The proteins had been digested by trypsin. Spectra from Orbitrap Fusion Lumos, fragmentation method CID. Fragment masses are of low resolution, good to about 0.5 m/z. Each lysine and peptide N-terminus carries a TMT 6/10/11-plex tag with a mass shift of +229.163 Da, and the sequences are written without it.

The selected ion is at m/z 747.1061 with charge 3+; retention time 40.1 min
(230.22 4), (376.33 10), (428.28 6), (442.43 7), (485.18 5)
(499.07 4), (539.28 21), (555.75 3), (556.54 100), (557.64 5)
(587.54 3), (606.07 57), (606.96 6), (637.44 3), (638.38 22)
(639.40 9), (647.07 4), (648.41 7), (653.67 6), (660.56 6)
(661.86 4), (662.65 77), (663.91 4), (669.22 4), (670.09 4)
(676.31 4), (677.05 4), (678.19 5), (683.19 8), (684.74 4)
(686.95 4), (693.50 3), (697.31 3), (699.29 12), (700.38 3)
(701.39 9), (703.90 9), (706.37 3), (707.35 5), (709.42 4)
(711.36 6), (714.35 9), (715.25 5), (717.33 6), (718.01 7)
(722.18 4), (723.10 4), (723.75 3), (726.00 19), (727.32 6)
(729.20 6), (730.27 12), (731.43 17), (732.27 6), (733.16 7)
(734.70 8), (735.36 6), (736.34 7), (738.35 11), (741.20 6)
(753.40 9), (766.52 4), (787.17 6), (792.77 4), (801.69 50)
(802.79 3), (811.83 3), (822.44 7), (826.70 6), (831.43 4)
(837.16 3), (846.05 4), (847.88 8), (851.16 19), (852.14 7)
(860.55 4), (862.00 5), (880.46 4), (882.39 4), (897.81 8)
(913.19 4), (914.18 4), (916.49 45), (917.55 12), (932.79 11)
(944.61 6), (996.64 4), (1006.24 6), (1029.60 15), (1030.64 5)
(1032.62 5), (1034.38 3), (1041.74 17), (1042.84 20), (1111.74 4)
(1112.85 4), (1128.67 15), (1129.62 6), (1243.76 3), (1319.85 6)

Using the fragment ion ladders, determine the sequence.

The precursor ion (m/z 747.1061, charge 3+) has a neutral mass of 2238.296 Da.

y ladder from the C-terminus, baseline water + proton = 19.018:
y1 376.33: +357.31 = K(+229.16)
y2 539.28: +162.95 = perhaps Y
y3 638.38: +99.10 = V
y4 753.40: +115.02 = D
y5 916.49: +163.09 = Y
y6 1029.60: +113.11 = L/I
y7 1128.67: +99.07 = V
y8 1243.76: +115.09 = D
Delta mass, final y ion to intact peptide (MH+): 995.54 = a gap that this step does not resolve

Here is the b series, read from the N-terminus and starting from a proton (1.007):
b1 587.54: +586.53 = K(+229.16) with the terminal +229.16
b? 996.64: +409.10 = a gap that this step does not resolve
b? 1111.74: +115.10 = D

The steps fix K[409.10]DVLYDV[162.95]K, where a mass stands for residues that they leave open. Mass does not tell L from I, so L stands for either.

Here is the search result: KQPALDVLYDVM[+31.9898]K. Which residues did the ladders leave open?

The gap of 409.10 is QPAL, calculated 409.233.
The gap of 162.95 is M[+31.9898], calculated 163.030.
Total: 2238.290 Da calculated, 2238.296 Da from the precursor.

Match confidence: 90%
Fragment matches: y_1+ = 376.33, y_2+ = 539.28, b_6++ = 556.54, b_1+ = 587.54, b_7++ = 606.07, y_3+ = 638.38, y_3+ isotope = 639.40, b_8++ = 662.65, y_10++ = 714.35, y_4+ = 753.40, b_10++ = 801.69, b_11++ = 851.16, y_5+ = 916.49, y_5+ isotope = 917.55, b_12++ = 932.79, b_5+ = 996.64, y_6+ = 1029.60, y_6+ isotope = 1030.64, b_6+ = 1111.74, y_7+ = 1128.67, y_7+ isotope = 1129.62, y_8+ = 1243.76